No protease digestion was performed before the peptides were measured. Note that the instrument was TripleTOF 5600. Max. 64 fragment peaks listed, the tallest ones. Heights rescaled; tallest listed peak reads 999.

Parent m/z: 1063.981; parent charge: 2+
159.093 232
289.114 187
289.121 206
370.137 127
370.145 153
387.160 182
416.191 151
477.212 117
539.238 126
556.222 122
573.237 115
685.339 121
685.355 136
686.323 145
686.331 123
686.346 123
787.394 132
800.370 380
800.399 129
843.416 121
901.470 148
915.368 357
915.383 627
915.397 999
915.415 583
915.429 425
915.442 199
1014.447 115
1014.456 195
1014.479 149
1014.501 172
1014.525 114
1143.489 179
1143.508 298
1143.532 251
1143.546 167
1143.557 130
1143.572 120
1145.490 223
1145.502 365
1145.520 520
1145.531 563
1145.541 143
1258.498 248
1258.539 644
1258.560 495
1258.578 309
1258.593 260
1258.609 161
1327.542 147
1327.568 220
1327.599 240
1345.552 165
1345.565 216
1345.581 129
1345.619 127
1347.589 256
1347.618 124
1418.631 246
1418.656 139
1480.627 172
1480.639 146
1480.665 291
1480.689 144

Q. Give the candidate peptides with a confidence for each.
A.
1) DDRWINDVEDSYGQQWT | 0.99

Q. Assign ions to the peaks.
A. 1327.542 -> y11; 387.160 -> b3; 573.237 -> b4; 686.323 -> b5; 800.370 -> b6; 915.397 -> b7; 1014.456 -> b8; 1143.508 -> b9; 1258.539 -> b10; 1345.565 -> b11; 416.191 -> y3-H2O; 370.137 -> b3-NH3; 556.222 -> b4-NH3; 477.212 -> internal-YGQQ; 159.093 -> immonium W

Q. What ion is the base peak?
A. Ion: b7. m/z: 915.397. Corresponds to the first 7 residues (DDRWIND), charge 1+.